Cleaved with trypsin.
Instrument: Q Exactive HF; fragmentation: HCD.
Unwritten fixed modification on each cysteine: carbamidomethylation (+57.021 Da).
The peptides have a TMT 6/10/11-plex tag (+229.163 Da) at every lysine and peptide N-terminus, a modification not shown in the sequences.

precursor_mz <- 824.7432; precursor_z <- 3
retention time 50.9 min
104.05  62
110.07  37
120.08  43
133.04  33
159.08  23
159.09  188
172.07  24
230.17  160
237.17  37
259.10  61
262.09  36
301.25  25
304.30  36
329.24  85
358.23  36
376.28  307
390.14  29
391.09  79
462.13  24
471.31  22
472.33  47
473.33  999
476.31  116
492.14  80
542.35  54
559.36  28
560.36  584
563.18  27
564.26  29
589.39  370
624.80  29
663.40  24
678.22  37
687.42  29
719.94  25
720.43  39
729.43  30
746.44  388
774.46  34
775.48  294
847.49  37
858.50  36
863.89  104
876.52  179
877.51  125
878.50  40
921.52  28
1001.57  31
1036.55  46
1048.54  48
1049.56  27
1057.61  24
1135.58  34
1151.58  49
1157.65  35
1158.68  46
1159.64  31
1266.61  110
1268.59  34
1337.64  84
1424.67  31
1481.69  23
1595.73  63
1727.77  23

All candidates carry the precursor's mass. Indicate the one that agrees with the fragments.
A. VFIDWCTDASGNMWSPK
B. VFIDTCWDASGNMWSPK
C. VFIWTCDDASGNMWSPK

Answer C: VFIWTCDDASGNMWSPK.

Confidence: 99%
Assignments: 104.05 immonium M, 120.08 immonium F, 133.04 immonium C(cam), 159.08 internal-AS, 159.09 immonium W, 172.07 internal-GN, 230.17 tag ion, 237.17 y2²⁺, 259.10 internal-SGN, 262.09 internal-TC, 301.25 a1, 329.24 b1, 376.28 y1, 390.14 internal-SGNM, 391.09 internal-CDD, 462.13 internal-CDDA, 473.33 y2, 476.31 b2, 492.14 internal-TCDD, 542.35 y3-H2O, 560.36 y3, 589.39 b3, 746.44 y4, 775.48 b4, 858.50 b5-H2O, 876.52 b5, 1036.55 b6, 1048.54 y7, 1135.58 y8, 1151.58 b7, 1266.61 b8, 1337.64 b9, 1424.67 b10, 1481.69 b11, 1595.73 b12